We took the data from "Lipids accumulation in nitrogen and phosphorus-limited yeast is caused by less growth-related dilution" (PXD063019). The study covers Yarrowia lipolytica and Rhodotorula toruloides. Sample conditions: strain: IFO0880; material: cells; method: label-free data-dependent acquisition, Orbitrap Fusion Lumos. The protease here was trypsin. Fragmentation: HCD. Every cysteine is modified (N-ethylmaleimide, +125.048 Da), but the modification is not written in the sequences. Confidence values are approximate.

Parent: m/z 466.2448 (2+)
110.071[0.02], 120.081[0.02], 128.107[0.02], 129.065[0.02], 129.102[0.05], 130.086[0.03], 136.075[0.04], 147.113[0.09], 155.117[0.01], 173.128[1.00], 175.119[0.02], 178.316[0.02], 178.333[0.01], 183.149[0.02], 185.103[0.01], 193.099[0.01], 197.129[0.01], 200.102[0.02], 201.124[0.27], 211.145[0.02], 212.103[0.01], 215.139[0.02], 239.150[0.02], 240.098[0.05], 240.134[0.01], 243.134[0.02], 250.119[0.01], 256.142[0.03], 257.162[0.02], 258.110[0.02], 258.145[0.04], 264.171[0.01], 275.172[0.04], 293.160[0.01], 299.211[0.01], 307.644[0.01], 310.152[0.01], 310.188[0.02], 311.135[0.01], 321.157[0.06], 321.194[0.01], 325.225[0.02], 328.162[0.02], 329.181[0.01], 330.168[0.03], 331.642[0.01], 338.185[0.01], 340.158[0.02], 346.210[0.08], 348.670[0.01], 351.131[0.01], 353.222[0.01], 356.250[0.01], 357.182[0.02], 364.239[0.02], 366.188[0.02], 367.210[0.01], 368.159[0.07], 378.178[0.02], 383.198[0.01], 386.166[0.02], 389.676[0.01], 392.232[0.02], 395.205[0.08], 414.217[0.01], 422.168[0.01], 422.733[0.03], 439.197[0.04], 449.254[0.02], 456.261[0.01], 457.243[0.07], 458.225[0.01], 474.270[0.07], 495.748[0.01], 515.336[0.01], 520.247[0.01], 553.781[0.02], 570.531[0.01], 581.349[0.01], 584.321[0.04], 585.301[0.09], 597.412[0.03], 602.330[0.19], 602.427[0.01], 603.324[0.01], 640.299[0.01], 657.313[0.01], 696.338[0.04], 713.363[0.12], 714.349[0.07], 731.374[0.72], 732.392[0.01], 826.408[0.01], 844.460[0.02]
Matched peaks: 147.113 y(1) +K, 275.172 y(2) +Q, 346.210 y(3) +A, 474.270 y(4) +Q, 602.330 y(5) +Q, 731.374 y(6) +E, 366.188 y(6)++, 844.460 y(7) +L, 422.733 y(7)++, 201.124 b(2) +SL, 330.168 b(3) +E, 458.225 b(4) +Q, 657.313 b(6) +QA, 129.102 y(1)-H2O, 130.086 y(1)-NH3, 257.162 y(2)-H2O, 258.145 y(2)-NH3, 329.181 y(3)-NH3, 456.261 y(4)-H2O, 585.301 y(5)-NH3, 713.363 y(6)-H2O, 714.349 y(6)-NH3, 357.182 y(6)-H2O++, 414.217 y(7)-NH3++, 640.299 b(6)-NH3, 173.128 a(2), 457.243 prec-H2O++, 200.102 internal QA, 215.139 internal LE-CO, 240.098 internal EQ-H2O, 243.134 internal LE, 258.110 internal EQ, 328.162 internal QQA, 368.159 internal EQQ-H2O, 386.166 internal EQQ
Candidate: SLEQQAQK
Probability correct: 99%
PTMs: none; Chemical formula: C38H66N12O15; Monoisotopic mass: 930.4771 Da; Share of listed intensity explained: 76%; Cleavages seen: 7 of 7; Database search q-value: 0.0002; Observed mass: 930.475 Da; Cleavage: one end was not made by the enzyme; Residues the ladder does not order: none